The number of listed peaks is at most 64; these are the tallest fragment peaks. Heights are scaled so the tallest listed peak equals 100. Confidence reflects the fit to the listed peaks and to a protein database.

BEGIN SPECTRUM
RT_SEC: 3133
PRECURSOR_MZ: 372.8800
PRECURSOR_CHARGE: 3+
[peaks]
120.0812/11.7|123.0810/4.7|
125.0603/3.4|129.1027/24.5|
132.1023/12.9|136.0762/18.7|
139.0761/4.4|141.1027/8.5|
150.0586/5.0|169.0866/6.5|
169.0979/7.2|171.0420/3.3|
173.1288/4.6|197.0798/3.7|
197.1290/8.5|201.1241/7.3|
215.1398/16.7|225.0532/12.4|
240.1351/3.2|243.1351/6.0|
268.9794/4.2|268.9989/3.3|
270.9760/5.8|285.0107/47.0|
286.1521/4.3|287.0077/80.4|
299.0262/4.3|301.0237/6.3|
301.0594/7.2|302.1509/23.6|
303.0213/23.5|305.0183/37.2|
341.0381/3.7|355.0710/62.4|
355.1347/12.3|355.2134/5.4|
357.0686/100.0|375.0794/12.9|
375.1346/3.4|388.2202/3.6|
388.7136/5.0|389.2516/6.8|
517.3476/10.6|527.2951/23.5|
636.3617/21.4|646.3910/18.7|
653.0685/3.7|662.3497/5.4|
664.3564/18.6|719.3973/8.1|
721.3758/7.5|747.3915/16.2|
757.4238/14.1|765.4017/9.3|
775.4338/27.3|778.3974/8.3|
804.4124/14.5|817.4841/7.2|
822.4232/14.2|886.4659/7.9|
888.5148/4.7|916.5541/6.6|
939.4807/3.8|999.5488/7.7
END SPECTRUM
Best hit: VELEEKTRL (prob. 90%)
PTMs: none
Elemental formula: C48H85N13O17
Calculated monoisotopic mass: 1115.6186 Da
Cleavages seen: 6 of 8
From protein: Short coiled-coil protein (SCOC, Q9UIL1)
Location: 92-100
Precursor neutral mass: 1115.618 Da
Residues whose order the peaks leave open: V1-E2, T7-R8
Interpreted peaks:
mz,ion
132.1023,y1
201.1241,a2
388.2202,y6(2+)
389.2516,y3
517.3476,y4
646.3910,y5
757.4238,y6-H2O
775.4338,y6
888.5148,y7
999.5488,y8-H2O

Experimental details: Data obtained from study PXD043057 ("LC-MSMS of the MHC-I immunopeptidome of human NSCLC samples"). The specimen is from Homo sapiens. Sample details: material: lung tumor tissue; clinical group: non-small cell lung carcinoma; extract: MHC class I immunoprecipitation (W6/32), eluted peptides. Proteolytic digestion was not part of the sample preparation. The mass spectrometer was orbitrap.